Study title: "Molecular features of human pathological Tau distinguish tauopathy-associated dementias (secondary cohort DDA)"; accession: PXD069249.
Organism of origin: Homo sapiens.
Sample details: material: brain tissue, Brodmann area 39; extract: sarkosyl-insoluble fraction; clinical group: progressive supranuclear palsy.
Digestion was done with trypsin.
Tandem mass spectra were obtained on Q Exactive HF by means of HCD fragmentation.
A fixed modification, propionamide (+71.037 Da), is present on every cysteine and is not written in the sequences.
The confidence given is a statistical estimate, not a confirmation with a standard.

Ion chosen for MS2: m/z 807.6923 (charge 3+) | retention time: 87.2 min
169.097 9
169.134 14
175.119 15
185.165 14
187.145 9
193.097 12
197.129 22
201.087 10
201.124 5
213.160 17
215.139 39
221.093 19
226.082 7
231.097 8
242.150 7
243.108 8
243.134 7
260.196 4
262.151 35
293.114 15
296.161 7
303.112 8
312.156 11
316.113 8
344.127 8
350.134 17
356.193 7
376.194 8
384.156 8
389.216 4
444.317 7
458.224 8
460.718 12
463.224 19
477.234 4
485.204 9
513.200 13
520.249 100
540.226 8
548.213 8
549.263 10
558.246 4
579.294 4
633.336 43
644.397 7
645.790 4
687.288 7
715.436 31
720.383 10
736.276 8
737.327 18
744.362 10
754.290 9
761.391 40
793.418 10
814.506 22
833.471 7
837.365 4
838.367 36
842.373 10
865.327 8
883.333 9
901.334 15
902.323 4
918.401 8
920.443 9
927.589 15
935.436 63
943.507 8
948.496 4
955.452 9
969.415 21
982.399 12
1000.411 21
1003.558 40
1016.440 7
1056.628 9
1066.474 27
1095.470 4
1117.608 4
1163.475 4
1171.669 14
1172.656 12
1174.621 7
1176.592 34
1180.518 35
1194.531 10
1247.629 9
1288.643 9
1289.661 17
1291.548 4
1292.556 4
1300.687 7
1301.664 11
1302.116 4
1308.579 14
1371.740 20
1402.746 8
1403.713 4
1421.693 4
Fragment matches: y1 (175.119), b3 (350.134), int LQN (356.193), y3 (376.194), y4 (463.224), int FTEV (477.234), y5 (520.249), y6 (633.336), y11-H2O(2+) (645.790), y7-NH3 (744.362), b6-H2O (754.290), y7 (761.391), b7-H2O (883.333), b7 (901.334), y8-NH3 (918.401), y8 (935.436), b8-H2O (982.399), b8 (1000.411), y9 (1066.474), y10 (1180.518), y11-NH3 (1291.548), y11-NH3+i (1292.556), y11 (1308.579)
Sequence: EGYCFTEVLQNMCQIGSSNR (prob. 98%)
PTMs: only the fixed ones | Mass error: -0.3 ppm | Matched intensity: 36% | Bonds covered: 13 of 19 | Taxon: Homo sapiens | Observed mass: 2420.055 Da | Residues the ladder does not order: E1-Y3, C4-E7, S18-N19